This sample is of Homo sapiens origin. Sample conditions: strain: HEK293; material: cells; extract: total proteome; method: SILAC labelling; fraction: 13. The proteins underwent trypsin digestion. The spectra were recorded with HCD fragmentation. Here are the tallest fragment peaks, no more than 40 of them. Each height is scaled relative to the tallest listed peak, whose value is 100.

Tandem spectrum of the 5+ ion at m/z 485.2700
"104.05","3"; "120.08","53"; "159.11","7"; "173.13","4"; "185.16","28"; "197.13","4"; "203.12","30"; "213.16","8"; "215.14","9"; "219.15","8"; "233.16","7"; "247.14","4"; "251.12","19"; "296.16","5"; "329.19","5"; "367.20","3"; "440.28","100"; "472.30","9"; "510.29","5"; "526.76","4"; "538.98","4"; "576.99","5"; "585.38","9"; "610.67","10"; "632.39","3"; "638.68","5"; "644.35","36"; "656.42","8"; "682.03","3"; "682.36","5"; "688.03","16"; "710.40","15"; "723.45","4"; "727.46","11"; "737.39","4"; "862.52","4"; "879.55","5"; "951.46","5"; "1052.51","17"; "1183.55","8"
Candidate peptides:
#1 IVFMTTNHVDRLDPALIRPGR at M+1, fairly confident, 90%
Modifications: none | Chemical formula: C107H177N33O29S | Explained intensity: 59% | Protein: Mitochondrial chaperone BCS1 (BCS1L, Q9Y276) | Protein positions: 326-346 | Order taken from the database: I1-V2, H8-D10, R11-D13, P14-R18, P19-R21
Marked peaks:
"104.05","3" [immonium M]; "120.08","53" [immonium F]; "159.11","7" [?]; "173.13","4" [?]; "185.16","28" [a2]; "197.13","4" [?]; "203.12","30" [?]; "213.16","8" [b2]; "215.14","9" [?]; "219.15","8" [internal VF-CO]; "233.16","7" [?]; "247.14","4" [internal VF]; "251.12","19" [?]; "296.16","5" [?]; "329.19","5" [y3]; "367.20","3" [?]; "440.28","100" [y8^2]; "472.30","9" [?]; "510.29","5" [?]; "526.76","4" [?]; "538.98","4" [y14^3]; "576.99","5" [y15^3]; "585.38","9" [?]; "610.67","10" [y16^3]; "632.39","3" [y11^2]; "638.68","5" [?]; "644.35","36" [y17^3]; "656.42","8" [?]; "682.03","3" [?]; "682.36","5" [?]; "688.03","16" [y18^3]; "710.40","15" [?]; "723.45","4" [?]; "727.46","11" [?]; "737.39","4" [?]; "862.52","4" [y8-NH3]; "879.55","5" [y8]; "951.46","5" [?]; "1052.51","17" [?]; "1183.55","8" [?]